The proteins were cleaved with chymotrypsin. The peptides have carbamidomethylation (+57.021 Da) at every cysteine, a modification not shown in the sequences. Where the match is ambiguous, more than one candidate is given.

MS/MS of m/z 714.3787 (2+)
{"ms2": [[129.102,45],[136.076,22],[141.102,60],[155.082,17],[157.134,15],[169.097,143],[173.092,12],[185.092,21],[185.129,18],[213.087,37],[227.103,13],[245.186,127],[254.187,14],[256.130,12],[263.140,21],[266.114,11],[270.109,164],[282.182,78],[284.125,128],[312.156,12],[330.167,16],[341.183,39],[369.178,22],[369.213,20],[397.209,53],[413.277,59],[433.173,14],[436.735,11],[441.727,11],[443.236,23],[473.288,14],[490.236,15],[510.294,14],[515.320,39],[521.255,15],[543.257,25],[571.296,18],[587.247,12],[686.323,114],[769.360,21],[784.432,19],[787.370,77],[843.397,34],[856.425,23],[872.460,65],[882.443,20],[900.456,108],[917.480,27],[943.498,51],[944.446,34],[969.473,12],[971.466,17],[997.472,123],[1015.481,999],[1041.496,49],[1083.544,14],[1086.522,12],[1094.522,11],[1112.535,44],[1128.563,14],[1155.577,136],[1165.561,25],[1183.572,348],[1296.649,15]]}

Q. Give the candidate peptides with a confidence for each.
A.
1. ATNRQDTLDPALL (prob. 0.99)

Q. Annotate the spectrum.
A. 245.186 (y2); 413.277 (y4); 173.092 (b2); 443.236 (b4); 571.296 (b5); 686.323 (b6); 787.370 (b7); 900.456 (b8); 1015.481 (b9); 1112.535 (b10); 1183.572 (b11); 1296.649 (b12); 510.294 (y5-H2O); 155.082 (b2-H2O); 270.109 (b3-NH3); 769.360 (b7-H2O); 882.443 (b8-H2O); 441.727 (b8-H2O++); 997.472 (b9-H2O); 1094.522 (b10-H2O); 1165.561 (b11-H2O); 872.460 (a8); 1155.577 (a11); 141.102 (PA-CO internal); 157.134 (AL-CO internal); 169.097 (PA internal); 185.092 (DP-CO internal); 185.129 (AL internal); 213.087 (DP internal); 282.182 (PAL internal); 284.125 (DPA internal); 312.156 (DTL-H2O internal); 330.167 (DTL internal); 397.209 (LDPA internal)